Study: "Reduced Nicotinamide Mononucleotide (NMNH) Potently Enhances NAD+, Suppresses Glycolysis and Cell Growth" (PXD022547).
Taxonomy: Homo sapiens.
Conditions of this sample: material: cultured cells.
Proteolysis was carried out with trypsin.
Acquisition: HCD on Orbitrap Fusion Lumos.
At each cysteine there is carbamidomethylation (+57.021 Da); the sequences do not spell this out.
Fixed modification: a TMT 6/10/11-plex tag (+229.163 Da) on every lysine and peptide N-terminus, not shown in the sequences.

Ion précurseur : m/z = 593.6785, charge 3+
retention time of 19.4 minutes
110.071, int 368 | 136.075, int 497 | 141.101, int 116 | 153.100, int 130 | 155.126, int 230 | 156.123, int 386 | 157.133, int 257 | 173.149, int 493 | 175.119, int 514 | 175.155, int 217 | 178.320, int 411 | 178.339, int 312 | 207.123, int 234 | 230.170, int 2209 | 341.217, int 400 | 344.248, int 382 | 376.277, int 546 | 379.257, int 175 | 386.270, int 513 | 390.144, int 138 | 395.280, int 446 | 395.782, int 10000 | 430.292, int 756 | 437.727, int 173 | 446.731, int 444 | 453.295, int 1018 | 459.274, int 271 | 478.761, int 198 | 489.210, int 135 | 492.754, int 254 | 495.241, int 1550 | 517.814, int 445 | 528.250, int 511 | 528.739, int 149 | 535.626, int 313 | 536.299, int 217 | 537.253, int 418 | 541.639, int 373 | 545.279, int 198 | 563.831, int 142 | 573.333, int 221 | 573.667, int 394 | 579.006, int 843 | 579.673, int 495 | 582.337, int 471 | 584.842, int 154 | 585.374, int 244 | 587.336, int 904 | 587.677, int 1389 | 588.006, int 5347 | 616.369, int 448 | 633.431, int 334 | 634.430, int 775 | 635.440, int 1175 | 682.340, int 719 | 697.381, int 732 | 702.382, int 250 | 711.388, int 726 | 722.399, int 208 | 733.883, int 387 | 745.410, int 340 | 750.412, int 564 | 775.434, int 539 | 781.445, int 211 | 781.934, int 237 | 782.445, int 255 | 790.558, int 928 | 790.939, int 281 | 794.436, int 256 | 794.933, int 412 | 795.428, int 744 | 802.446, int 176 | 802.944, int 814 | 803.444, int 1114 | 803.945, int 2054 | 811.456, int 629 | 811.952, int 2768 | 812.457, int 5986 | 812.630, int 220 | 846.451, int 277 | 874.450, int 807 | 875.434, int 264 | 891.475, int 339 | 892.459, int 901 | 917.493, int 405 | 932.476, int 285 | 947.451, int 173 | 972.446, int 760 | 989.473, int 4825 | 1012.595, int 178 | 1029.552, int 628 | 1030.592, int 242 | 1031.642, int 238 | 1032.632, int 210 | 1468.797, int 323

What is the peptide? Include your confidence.
RTEEEN(+0.98)GKK - 0.98

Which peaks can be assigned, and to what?
230.170 is intact tag | 376.277 is y1 | 386.270 is b1 | 395.782 is y3++ | 437.727 is b5++ | 453.295 is y4++ | 495.241 is b6++ | 517.814 is y5++ | 573.333 is y6-H2O++ | 582.337 is y6++ | 587.677 is precursor-H2O+++ | 588.006 is precursor-NH3+++ | 616.369 is b3 | 697.381 is y8++ | 702.382 is b8++ | 745.410 is b4 | 790.558 is y3 | 846.451 is a5 | 874.450 is b5 | 972.446 is b6-NH3 | 989.473 is b6

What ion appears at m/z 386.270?
The peak at m/z 386.270 is the ion b1, which here means the first residue (R), charge 1+.

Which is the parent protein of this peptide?
Pyridoxal-dependent decarboxylase domain-containing protein 1 (PDXDC1, Q6P996), residues 33 to 41 (shared; other genes: 1).